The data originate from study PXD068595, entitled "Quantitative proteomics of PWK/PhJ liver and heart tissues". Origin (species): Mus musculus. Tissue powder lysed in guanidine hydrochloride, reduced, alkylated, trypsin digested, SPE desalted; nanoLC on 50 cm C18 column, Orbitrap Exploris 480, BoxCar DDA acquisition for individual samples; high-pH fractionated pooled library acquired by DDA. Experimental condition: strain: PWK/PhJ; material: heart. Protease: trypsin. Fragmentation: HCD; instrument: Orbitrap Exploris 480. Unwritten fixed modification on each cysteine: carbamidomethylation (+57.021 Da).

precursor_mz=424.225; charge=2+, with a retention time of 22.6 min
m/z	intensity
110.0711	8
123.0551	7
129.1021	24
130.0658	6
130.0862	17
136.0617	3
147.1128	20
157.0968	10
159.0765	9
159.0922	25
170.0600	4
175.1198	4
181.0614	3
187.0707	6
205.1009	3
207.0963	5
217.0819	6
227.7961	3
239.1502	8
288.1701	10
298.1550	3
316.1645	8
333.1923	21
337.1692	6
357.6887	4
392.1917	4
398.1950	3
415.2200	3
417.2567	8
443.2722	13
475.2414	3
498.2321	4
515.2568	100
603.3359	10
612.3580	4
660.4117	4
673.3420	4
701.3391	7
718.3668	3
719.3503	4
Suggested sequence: VRSGDWK (0.65); else another sequence or form (0.35)
Precursor neutral mass: 846.435 Da
Labelled peaks:
mz,ion
129.1021,y1-H2O
130.0862,y1-NH3
147.1128,y1
159.0922,imm W
239.1502,b2-NH3
316.1645,y2-NH3
333.1923,y2
415.2200,precursor-H2O++
498.2321,b5-NH3
515.2568,b5
673.3420,a6
701.3391,b6